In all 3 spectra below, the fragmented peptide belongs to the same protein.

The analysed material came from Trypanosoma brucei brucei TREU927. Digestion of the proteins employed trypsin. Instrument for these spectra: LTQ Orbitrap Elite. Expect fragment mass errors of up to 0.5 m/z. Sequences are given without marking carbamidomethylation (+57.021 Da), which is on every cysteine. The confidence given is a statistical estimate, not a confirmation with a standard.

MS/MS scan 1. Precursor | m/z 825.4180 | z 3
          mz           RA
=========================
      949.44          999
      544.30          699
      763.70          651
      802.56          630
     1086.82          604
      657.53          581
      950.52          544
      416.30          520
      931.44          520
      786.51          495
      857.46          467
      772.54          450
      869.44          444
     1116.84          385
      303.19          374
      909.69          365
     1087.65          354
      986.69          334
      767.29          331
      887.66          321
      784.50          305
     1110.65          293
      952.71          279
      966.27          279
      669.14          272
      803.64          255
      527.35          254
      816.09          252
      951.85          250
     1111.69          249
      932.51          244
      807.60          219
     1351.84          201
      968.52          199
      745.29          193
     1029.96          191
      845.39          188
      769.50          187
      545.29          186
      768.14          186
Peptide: IEESLETFPEELAEAELQLQR (prob. 0.99)
Marked peaks: y2 at 303.19 | y3 at 416.30 | y4-NH3 at 527.35 | y4 at 544.30 | y4+i at 545.29 | y5 at 657.53 | b13^2 at 745.29 | y13^2 at 763.70 | y6-NH3 at 769.50 | b7-H2O at 784.50 | y6 at 786.51 | b7 at 802.56 | b7+i at 803.64 | b15^2 at 845.39 | y7 at 857.46 | y15^2 at 887.66 | b16^2 at 909.69 | b8-H2O at 931.44 | b8-H2O+i at 932.51 | b8 at 949.44 | b8+i at 950.52 | y16^2 at 951.85 | b17^2 at 966.27 | y8-H2O at 968.52 | y8 at 986.69 | b18^2 at 1029.96 | b19^2 at 1086.82 | y19^2 at 1116.84

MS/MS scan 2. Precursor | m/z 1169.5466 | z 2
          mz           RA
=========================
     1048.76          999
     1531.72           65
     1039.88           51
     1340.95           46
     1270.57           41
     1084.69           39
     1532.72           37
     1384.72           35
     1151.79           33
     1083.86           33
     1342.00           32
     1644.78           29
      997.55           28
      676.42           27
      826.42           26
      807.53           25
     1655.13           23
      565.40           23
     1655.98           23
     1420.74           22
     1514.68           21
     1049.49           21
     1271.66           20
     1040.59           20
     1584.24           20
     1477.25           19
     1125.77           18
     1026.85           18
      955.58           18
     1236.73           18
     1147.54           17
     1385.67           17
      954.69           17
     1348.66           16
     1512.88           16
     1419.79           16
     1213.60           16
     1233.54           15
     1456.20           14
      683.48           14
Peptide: ELPPWAIFNGEEEFNMTTGR (prob. 0.99)
Marked peaks: y5 at 565.40 | b6-H2O at 676.42 | b7 at 807.53 | y7 at 826.42 | y8 at 955.58 | y18^2 at 1048.76 | y9 at 1084.69 | b11-H2O at 1236.73 | y11 at 1270.57 | y11+i at 1271.66 | y12 at 1384.72 | y12+i at 1385.67 | y13-NH3 at 1514.68 | y13 at 1531.72 | y13+i at 1532.72 | y14 at 1644.78

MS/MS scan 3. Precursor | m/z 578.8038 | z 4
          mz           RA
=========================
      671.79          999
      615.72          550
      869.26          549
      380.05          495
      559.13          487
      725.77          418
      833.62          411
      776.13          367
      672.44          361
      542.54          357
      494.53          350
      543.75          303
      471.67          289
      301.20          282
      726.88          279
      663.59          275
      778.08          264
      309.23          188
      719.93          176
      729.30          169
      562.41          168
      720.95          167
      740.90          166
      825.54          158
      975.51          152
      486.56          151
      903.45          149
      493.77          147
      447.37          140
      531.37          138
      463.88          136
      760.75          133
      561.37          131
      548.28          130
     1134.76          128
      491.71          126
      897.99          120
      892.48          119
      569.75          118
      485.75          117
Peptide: HYFQSVAHILENDLNSLRR (prob. 0.99)
Marked peaks: b2 at 301.20 | y6^2 at 380.05 | y4 at 531.37 | b9^2 at 542.54 | y9^2 at 559.13 | y10^2 at 615.72 | b5 or b11^2 at 663.59 | y17^3 or y11^2 at 671.79 | y12^2 at 740.90 | y13^2 at 776.13 | b13^2 at 778.08 | y14^2 or b14-H2O^2 at 825.54 | b7 at 833.62 | y15^2 at 869.26

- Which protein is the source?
  Uncharacterized protein (Tb08.28L1.130, Q57YZ6).

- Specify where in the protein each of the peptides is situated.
  IEESLETFPEELAEAELQLQR (160-180), HYFQSVAHILENDLNSLRR (333-351), ELPPWAIFNGEEEFNMTTGR (639-658).

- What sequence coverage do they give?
  Sequence coverage is 8% (60 of 796 residues).